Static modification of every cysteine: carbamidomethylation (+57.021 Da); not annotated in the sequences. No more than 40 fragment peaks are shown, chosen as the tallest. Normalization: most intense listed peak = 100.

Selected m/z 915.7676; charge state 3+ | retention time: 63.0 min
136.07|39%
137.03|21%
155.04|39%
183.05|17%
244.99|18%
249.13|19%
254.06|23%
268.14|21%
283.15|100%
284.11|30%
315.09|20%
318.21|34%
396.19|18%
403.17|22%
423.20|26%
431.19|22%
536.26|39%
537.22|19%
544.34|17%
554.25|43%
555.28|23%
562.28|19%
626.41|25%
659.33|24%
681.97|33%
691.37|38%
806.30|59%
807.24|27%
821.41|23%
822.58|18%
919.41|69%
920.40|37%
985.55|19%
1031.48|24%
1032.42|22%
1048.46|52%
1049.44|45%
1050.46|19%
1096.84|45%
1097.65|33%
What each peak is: 155.04 [y1]; 318.21 [y2]; 562.28 [y4]; 691.37 [y5]; 806.30 [y6]; 919.41 [y7]; 1048.46 [y8]; 1096.84 [y18++]; 554.25 [b6]; 821.41 [b9]; 544.34 [y4-H2O]; 1031.48 [y8-NH3]; 183.05 [b2-H2O]; 254.06 [b3-H2O]; 536.26 [b6-H2O]; 136.07 [immonium Y]; 807.24 [y6 13C]; 920.40 [y7 13C]
Match: LSAPGQPGLYIDQDELEIDEDEYK[Label:13C(6)15N(2)]
Probability correct: 0.90
Elemental formula: C114[13C]6H181N25[15N]2O46
Precursor error: +0.5 ppm
Explained intensity: 52%
Bond coverage: 9 of 23
Residues whose order the peaks leave open: L1-Q6, P7-L9, Y10-L16, D21-E22

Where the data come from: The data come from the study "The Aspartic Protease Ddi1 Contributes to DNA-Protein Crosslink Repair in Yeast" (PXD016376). Sample origin: Saccharomyces cerevisiae. The sample: material: chromatin fraction. Peptides were produced with trypsin as the protease. Fragment spectra were generated by HCD and measured on Orbitrap Fusion. The fragment scans are low resolution (about ±0.5 m/z).